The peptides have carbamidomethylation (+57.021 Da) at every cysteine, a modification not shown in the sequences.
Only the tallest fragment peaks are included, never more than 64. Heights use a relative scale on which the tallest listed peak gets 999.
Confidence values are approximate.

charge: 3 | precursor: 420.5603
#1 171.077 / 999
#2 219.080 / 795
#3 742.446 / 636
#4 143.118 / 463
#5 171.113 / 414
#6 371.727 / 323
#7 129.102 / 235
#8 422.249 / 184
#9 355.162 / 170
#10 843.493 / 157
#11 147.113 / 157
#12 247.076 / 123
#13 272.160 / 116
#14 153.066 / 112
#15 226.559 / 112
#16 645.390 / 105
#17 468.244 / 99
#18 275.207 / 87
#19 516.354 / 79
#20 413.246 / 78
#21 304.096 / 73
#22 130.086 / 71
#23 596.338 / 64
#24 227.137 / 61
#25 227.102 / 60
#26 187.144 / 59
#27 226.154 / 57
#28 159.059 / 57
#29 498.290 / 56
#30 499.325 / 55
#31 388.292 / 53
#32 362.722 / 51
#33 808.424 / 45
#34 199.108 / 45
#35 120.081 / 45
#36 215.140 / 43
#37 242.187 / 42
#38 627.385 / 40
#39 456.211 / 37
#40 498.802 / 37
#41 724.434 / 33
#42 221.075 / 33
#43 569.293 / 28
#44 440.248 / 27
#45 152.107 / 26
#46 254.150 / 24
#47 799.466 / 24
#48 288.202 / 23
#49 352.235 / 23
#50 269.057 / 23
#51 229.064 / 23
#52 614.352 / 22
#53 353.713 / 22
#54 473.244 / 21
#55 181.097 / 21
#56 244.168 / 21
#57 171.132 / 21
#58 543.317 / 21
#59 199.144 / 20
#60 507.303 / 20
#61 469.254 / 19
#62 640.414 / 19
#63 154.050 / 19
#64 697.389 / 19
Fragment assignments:
| m/z | ion |
|---|---|
| 147.113 | y1 |
| 275.207 | y2 |
| 388.292 | y3 |
| 516.354 | y4 |
| 645.390 | y5 |
| 742.446 | y6 |
| 371.727 | y6++ |
| 843.493 | y7 |
| 422.249 | y7++ |
| 507.303 | y9++ |
| 247.076 | b2 |
| 304.096 | b3 |
| 129.102 | y1-H2O |
| 130.086 | y1-NH3 |
| 499.325 | y4-NH3 |
| 627.385 | y5-H2O |
| 724.434 | y6-H2O |
| 362.722 | y6-H2O++ |
| 413.246 | y7-H2O++ |
| 229.064 | b2-H2O |
| 219.080 | a2 |
| 143.118 | int GL-CO |
| 171.113 | int GL |
| 181.097 | int TP-H2O |
| 187.144 | int LT-CO |
| 199.108 | int TP |
| 215.140 | int LT |
| 227.102 | int PE |
| 242.187 | int LK |
| 254.150 | int GLT-H2O |
| 272.160 | int GLT |
| 355.162 | int PEQ |
| 456.211 | int TPEQ |
| 468.244 | int PEQL |
| 596.338 | int PEQLK |
Ranking:
1) DMGLTPEQLKK: almost certain
Modified residues: none | Monoisotopic mass: 1258.6591 Da | Cleavages seen: 9 of 10 | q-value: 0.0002 | Protein: fumarate reductase (NADH) (FOMPIDRAFT_1025451, S8FCR1) | Order not fixed by the main ion series: D1-M2

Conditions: In terms of species, the sample is from Fomitopsis pinicola. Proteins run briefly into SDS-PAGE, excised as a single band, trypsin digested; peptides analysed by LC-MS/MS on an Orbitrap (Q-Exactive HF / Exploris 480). Digestion: trypsin. Mass spectrometer: Orbitrap Exploris 480.